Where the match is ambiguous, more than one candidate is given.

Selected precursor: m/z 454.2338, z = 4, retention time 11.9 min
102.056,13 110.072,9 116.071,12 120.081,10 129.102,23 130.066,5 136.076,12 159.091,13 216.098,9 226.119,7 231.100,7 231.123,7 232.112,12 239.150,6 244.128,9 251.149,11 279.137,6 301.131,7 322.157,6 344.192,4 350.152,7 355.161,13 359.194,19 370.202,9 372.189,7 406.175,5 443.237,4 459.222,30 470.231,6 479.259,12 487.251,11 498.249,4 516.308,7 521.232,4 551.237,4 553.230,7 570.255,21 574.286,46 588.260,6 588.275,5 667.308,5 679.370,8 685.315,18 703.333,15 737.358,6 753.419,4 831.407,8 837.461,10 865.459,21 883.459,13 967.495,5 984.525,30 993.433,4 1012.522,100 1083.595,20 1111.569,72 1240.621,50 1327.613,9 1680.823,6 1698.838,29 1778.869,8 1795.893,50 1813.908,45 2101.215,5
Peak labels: 116.071 [y1] | 231.100 [y2] | 359.194 [y3] | 487.251 [y4] | 244.128 [y4^2] | 574.286 [y5] | 703.333 [y6] | 516.308 [b4] | 679.370 [b5] | 865.459 [b6] | 1012.522 [b7] | 1111.569 [b8] | 1240.621 [b9] | 443.237 [b10^3] | 1698.838 [b13] | 470.231 [y4-NH3] | 279.137 [y5-NH3^2] | 685.315 [y6-H2O] | 498.249 [b7-NH3^2] | 1680.823 [b13-H2O] | 837.461 [a6] | 984.525 [a7] | 1083.595 [a8] | 1813.908 [precursor] | 216.098 [int. SQ] | 251.149 [int. HL] | 301.131 [int. HY] | 322.157 [int. YW-CO] | 344.192 [int. SQK] | 350.152 [int. YW] | 372.189 [int. QKD] | 459.222 [int. SQKD] | 102.056 [imm(E)] | 110.072 [imm(H)] | 120.081 [imm(F)] | 136.076 [imm(Y)] | 159.091 [imm(W)]
Best match: KHLHYWFVESQKDP (prob. 99%)
PTMs: none
Chemical formula: C86H120N22O22
Explained intensity: 72%
Bonds covered: 10 of 13
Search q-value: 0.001
Protein's organism: Homo sapiens
Measured neutral mass: 1812.906 Da

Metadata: The specimen is from Homo sapiens. Sample details: run type: fraction series; strain: IHW09061; material: HLA-homozygous B lymphoblastoid cells; medium: RPMI with 15% fetal bovine serum and sodium pyruvate; extract: HLA-DQ-bound peptides (SPVL3 antibody affinity eluate); fraction: RP-HPLC fraction 20. Peptides analyzed as is, no protease digest. Measurements were performed with TripleTOF 5600 as the instrument.